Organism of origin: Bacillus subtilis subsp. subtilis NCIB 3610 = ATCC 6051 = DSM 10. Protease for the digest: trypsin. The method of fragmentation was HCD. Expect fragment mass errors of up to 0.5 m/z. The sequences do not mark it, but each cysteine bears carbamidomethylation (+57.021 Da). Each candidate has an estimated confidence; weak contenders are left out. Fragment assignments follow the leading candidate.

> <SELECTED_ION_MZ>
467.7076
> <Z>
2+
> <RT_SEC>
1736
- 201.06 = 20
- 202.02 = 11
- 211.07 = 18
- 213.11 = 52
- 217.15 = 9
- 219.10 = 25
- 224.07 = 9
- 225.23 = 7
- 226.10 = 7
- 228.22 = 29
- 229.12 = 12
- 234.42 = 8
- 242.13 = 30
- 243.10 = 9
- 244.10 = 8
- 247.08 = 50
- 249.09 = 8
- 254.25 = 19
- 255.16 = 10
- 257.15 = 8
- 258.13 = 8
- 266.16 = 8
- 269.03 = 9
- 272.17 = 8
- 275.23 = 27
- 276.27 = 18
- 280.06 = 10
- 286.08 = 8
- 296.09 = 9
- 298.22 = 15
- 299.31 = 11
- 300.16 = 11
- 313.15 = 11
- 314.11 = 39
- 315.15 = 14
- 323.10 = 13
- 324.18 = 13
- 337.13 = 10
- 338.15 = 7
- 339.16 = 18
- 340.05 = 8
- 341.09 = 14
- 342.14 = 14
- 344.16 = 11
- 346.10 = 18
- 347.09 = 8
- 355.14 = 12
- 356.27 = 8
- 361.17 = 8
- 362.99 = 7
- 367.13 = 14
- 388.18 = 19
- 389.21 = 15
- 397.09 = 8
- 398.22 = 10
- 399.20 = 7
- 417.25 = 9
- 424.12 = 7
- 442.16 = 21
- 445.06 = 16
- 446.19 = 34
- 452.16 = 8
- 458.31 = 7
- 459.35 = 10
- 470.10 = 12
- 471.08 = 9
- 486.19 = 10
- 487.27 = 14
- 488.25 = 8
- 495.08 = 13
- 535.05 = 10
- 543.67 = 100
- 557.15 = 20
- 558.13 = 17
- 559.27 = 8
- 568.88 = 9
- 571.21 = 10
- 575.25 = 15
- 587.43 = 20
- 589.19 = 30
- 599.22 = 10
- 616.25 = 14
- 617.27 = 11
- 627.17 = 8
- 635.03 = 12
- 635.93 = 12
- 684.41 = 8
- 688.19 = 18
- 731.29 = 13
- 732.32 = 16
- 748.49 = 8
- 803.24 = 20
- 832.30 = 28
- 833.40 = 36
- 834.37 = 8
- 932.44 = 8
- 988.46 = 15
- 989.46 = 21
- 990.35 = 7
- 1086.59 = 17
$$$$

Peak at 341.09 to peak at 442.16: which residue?
The interval measures 101.07 and matches threonine (T), residue mass 101.05.

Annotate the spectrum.
213.11: y2
219.10: a2
247.08: b2
323.10: y3-18
341.09: y3
346.10: b3
424.12: y4-18
442.16: y4
571.21: y5-18
589.19: y5
803.24: y7

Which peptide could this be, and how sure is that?
MDVFTQHG
Confidence in the match: 99%

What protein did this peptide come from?
o-succinylbenzoate synthase (menC, O34514), residues 364 to 371.